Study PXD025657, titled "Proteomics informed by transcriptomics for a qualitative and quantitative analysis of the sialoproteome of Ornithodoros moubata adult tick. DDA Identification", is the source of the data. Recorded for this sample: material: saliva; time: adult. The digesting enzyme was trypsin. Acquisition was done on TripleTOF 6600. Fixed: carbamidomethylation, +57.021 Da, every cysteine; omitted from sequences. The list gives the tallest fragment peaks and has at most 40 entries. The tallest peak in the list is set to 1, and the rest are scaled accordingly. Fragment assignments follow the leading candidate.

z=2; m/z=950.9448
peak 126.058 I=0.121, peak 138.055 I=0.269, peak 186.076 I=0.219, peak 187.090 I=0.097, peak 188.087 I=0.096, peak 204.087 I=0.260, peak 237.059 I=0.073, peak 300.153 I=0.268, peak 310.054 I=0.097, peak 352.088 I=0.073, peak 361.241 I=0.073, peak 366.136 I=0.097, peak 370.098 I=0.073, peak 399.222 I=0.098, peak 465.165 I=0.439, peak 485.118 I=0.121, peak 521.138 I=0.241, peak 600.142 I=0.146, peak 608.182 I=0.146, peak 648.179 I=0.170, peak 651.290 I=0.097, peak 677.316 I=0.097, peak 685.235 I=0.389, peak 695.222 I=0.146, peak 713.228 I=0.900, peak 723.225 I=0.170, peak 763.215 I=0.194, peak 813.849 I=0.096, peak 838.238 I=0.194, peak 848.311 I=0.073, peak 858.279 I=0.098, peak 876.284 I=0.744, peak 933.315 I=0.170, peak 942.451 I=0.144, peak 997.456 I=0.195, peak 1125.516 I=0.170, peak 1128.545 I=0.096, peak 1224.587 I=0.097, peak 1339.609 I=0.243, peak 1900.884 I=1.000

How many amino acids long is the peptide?
16 residues long.

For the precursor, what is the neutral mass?
Neutral mass = 2 × (m/z − 1.00728) = 1899.875 Da.

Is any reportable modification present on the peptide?
Modifications to report: none.

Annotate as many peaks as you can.
y3: 361.24
y8: 997.46
y9: 1125.52
y10: 1224.59
y11: 1339.61
b3: 300.15
b4: 399.22
b6: 677.32
b10: 1128.55
precursor-17^2+: 942.45
precursor: 1900.88

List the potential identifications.
GELVYDVQSHDCHITK [99%]